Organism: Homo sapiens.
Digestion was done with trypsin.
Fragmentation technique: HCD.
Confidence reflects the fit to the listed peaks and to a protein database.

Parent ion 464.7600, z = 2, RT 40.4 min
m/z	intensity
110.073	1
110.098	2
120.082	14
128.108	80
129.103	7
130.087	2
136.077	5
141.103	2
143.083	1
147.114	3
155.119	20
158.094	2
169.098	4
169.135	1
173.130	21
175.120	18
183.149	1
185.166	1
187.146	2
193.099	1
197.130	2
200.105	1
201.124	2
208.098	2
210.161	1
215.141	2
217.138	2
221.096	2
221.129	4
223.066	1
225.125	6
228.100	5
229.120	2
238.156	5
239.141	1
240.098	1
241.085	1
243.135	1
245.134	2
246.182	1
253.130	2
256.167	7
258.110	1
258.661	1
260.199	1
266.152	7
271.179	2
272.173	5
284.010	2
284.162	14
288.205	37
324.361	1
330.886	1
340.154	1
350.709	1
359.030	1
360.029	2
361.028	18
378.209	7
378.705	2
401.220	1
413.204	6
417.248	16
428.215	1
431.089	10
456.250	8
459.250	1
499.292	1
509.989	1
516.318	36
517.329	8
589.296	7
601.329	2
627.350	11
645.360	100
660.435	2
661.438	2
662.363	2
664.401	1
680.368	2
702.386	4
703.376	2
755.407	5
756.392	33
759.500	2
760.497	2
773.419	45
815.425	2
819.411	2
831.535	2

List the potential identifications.
[Acetyl]-LQEVEIR, confident

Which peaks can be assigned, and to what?
128.108  a1
158.094  y1-17
175.120  y1
201.124  int. EV-28
215.141  int. EI-28
225.125  int. EI-18
229.120  int. EV
240.098  int. QE-18
243.135  int. EI
256.167  a2
258.110  int. QE
258.661  y4^2
266.152  b2-18
271.179  y2-17
284.162  b2
288.205  y2
378.209  y6-18^2
413.204  b3
417.248  y3
456.250  precursor-17^2
499.292  y4-17
516.318  y4
627.350  y5-18
645.360  y5
755.407  y6-18
756.392  y6-17
773.419  y6

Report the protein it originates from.
Homer protein homolog 1 (HOMER1, Q86YM7), residues 291 to 297 (not unique: other genes encoding it, 1).

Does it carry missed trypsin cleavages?
There are none.

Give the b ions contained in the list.
b2 and b3.

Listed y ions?
y1, y2, y3, y4, y5 and y6.